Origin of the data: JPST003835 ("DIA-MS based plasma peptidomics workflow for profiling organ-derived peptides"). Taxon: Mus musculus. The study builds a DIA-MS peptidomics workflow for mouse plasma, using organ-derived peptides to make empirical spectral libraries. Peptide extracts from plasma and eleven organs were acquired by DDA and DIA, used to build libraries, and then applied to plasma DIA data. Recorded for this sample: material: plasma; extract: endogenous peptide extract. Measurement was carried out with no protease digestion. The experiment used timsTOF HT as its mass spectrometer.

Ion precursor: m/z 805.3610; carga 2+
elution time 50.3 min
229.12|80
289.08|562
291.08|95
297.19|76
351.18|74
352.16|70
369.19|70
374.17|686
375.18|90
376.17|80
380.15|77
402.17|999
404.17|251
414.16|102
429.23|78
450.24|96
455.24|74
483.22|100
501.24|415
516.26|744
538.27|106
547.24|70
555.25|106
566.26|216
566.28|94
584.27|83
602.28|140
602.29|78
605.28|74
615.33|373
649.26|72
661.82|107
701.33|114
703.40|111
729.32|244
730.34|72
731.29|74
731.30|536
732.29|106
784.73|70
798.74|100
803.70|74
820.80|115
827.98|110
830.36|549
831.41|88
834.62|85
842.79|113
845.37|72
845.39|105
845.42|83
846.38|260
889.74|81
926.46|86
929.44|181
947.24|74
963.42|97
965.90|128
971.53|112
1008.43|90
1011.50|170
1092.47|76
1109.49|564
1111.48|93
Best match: [Acetyl]-MDLVTYDDVHVNF
Conf.: toss-up, 50%
Also possible: [Acetyl]-MDIVTYDDVHVNF (toss-up, 50%)
The I/L forms fit the peaks equally well.
Ions assigned (best match): y4 at 516.26 | y5 at 615.33 | y6 at 730.34 | y7 at 845.39 | y8 at 1008.43 | y9 at 1109.49 | y9^2 at 555.25 | b2 at 289.08 | b3 at 402.17 | b4 at 501.24 | b5 at 602.28 | y9-NH3 at 1092.47 | b4-H2O at 483.22 | b5-H2O at 584.27 | a3 at 374.17 | int. DL at 229.12 | int. HVN at 351.18 | int. DVH at 352.16 | int. DLVT at 429.23